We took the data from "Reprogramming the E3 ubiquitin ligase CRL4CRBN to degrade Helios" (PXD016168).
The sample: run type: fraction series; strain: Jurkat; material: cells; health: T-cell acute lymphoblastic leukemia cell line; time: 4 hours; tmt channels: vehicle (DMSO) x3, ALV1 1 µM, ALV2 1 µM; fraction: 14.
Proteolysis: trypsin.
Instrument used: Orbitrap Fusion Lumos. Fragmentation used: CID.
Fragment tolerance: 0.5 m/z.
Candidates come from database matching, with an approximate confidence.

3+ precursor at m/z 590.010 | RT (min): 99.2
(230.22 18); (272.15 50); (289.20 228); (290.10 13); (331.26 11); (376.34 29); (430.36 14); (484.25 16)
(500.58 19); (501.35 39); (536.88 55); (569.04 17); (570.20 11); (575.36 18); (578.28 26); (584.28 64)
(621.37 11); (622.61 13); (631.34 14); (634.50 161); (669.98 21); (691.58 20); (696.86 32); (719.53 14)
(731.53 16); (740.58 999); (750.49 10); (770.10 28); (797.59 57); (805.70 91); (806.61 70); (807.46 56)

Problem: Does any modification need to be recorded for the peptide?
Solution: Affirmative: a TMT 6/10/11-plex tag on the N-terminus and a TMT 6/10/11-plex tag on K7.

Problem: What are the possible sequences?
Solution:
#1 [TMT6plex]-TVFGYLK[TMT6plex]PDNR (99%)

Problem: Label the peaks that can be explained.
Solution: 272.15 [y2-NH3], 289.20 [y2], 501.35 [y4], 584.28 [parent-H2O 3+], 634.50 [b4 or b7 2+], 669.98 [y9 2+], 740.58 [b9 2+]

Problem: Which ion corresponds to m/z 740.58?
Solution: The peak at m/z 740.58 is the ion b9 2+, which here means the first 9 residues (TVFGYLKPD), charge 2+.